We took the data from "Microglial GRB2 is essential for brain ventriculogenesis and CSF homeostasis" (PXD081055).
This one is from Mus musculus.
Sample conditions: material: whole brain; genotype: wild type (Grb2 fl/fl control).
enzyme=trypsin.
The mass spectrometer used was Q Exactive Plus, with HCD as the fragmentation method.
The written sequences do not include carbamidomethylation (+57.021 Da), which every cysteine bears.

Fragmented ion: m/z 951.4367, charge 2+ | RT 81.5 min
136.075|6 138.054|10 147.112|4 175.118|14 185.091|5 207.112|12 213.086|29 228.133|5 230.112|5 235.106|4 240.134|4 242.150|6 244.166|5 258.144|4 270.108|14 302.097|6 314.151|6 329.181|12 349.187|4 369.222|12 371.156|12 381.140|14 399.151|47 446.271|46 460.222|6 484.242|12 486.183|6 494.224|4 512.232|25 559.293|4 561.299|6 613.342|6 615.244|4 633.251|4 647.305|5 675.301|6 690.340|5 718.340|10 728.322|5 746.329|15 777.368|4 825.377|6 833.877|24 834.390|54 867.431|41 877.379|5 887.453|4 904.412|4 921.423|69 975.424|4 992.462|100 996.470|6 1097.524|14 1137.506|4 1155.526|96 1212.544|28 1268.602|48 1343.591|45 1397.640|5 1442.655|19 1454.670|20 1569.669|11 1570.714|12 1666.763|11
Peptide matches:
1. MSLQVMDTEPEGQSPPR (confidence 98%)
Mods: none
Elemental formula: C78H128N22O29S2
Monoisotopic mass: 1900.8659 Da
Error: -3.7 ppm
Share of listed intensity explained: 25%
Fragment ions:
136.075|6(unknown) 138.054|10(unknown) 147.112|4(unknown) 175.118|14(y1) 185.091|5(unknown) 207.112|12(unknown) 213.086|29(unknown) 228.133|5(unknown) 230.112|5(unknown) 235.106|4(unknown) 240.134|4(unknown) 242.150|6(unknown) 244.166|5(unknown) 258.144|4(unknown) 270.108|14(unknown) 302.097|6(unknown) 314.151|6(b3-H2O) 329.181|12(internal-SLQ) 349.187|4(unknown) 369.222|12(y3) 371.156|12(unknown) 381.140|14(unknown) 399.151|47(unknown) 446.271|46(unknown) 460.222|6(b4) 484.242|12(unknown) 486.183|6(unknown) 494.224|4(unknown) 512.232|25(unknown) 559.293|4(b5) 561.299|6(unknown) 613.342|6(unknown) 615.244|4(unknown) 633.251|4(unknown) 647.305|5(unknown) 675.301|6(unknown) 690.340|5(b6) 718.340|10(unknown) 728.322|5(unknown) 746.329|15(unknown) 777.368|4(unknown) 825.377|6(unknown) 833.877|24(y15-NH3^2+) 834.390|54(unknown) 867.431|41(y8) 877.379|5(unknown) 887.453|4(unknown) 904.412|4(unknown) 921.423|69(unknown) 975.424|4(unknown) 992.462|100(unknown) 996.470|6(y9) 1097.524|14(y10) 1137.506|4(unknown) 1155.526|96(unknown) 1212.544|28(y11) 1268.602|48(unknown) 1343.591|45(y12) 1397.640|5(unknown) 1442.655|19(y13) 1454.670|20(unknown) 1569.669|11(unknown) 1570.714|12(y14) 1666.763|11(y15-NH3)
Further peaks fit a co-eluting peptide: FSPDGELYASGSEDGTLR (2+, m/z 950.93): b2 235.106, y4 446.271, y5 561.299, b6 633.251, b7 746.329, y7 777.368, y8 834.390, y9 921.423, y10 992.462, y11 1155.526, y12 1268.602, y14 1454.670